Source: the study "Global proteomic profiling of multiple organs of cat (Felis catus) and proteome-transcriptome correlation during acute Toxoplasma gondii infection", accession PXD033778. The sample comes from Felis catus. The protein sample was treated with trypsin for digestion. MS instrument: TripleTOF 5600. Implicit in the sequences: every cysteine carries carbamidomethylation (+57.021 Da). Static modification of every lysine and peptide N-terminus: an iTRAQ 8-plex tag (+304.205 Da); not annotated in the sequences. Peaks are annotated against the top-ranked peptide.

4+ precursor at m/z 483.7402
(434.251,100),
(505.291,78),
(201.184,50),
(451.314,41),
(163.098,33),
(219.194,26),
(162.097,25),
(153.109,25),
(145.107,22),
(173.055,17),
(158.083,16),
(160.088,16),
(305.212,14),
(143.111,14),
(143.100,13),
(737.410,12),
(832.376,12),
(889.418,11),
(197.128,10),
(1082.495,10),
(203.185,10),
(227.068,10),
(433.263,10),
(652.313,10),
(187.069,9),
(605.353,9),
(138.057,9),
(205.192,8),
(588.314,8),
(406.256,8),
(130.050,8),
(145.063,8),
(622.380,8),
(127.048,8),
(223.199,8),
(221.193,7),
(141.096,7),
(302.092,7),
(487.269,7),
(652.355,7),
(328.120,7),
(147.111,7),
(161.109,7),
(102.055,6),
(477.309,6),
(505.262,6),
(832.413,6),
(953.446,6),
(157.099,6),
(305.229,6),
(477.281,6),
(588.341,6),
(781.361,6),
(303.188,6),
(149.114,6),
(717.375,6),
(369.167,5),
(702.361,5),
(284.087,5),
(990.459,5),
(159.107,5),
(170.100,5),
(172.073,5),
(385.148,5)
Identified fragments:
ion	m/z
y1	451.314
y3	622.380
y4	737.410
b1	434.251
b2	505.291
b3	652.313
b4	781.361
y3-NH3	605.353
b2-H2O	487.269
b6-CH4SO	889.418
a1	406.256
imm E	102.055
cleaved tag	305.212
Call: EAM(+15.99)EDGEIDGNK
Probability correct: 0.99
Molecular formula: C65[13C]14H130N20[15N]2O31S
Theoretical neutral mass: 1930.9403 Da
Precursor mass error: -4.5 ppm
Cleavages seen: 7 of 11
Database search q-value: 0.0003